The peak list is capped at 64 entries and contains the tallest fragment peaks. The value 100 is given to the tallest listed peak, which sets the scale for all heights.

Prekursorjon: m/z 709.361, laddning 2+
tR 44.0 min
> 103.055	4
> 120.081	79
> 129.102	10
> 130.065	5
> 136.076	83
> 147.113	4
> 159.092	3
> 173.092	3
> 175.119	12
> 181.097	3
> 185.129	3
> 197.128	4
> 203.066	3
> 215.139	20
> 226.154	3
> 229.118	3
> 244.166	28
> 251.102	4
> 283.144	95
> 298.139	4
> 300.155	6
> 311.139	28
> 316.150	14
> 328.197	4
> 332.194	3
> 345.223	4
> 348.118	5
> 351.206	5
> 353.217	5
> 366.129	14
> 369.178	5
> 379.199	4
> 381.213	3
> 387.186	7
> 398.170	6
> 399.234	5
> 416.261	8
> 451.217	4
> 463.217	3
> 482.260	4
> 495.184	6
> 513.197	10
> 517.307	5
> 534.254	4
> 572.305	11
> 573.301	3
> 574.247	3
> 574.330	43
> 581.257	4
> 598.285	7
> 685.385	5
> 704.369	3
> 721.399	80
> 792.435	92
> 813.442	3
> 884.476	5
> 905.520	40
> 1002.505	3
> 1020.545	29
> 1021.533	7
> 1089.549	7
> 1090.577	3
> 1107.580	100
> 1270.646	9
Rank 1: FYSDLAFGTAGLR, probability 0.99
Calculated monoisotopic mass: 1416.7038 Da | Share of listed intensity explained: 82% | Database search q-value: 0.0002 | Protein: Phosphoglucomutase (ANACAC_02851, B0MH89) | Protein's organism: Anaerostipes caccae
Peak labels: 120.081 [imm F], 136.076 [imm Y], 173.092 [internal-TA], 175.119 [y1+], 185.129 [internal-LA], 203.066 [internal-SD], 229.118 [internal-DL], 251.102 [internal-YS], 283.144 [a2+], 298.139 [internal-SDL-H2O], 300.155 [internal-DLA], 311.139 [b2+], 316.150 [internal-SDL], 328.197 [y3-NH3+], 332.194 [internal-LAF], 345.223 [y3+], 348.118 [internal-YSD-H2O], 366.129 [internal-YSD], 387.186 [internal-SDLA], 398.170 [b3+], 399.234 [y4-NH3+], 416.261 [y4+], 495.184 [b4-H2O+], 513.197 [b4+], 517.307 [y5+], 574.330 [y6+], 704.369 [y7-NH3+], 721.399 [y7+], 792.435 [y8+], 905.520 [y9+], 1020.545 [y10+], 1107.580 [y11+], 1270.646 [y12+]

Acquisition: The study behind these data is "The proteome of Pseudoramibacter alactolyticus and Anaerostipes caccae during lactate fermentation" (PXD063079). Species listed for the study: Anaerostipes caccae and Pseudoramibacter alactolyticus. Proteomics of the chain-elongating bacteria Pseudoramibacter alactolyticus and Anaerostipes caccae grown on lactate with added acetate. For P. alactolyticus, the effect of leaving out acetate on the soluble proteome was also tested by comparing cultures grown on lactate with and without acetate. Recorded for this sample: material: cells; time: mid-exponential phase. Proteins were digested with trypsin. The spectra come from Q Exactive, and fragmentation was by HCD.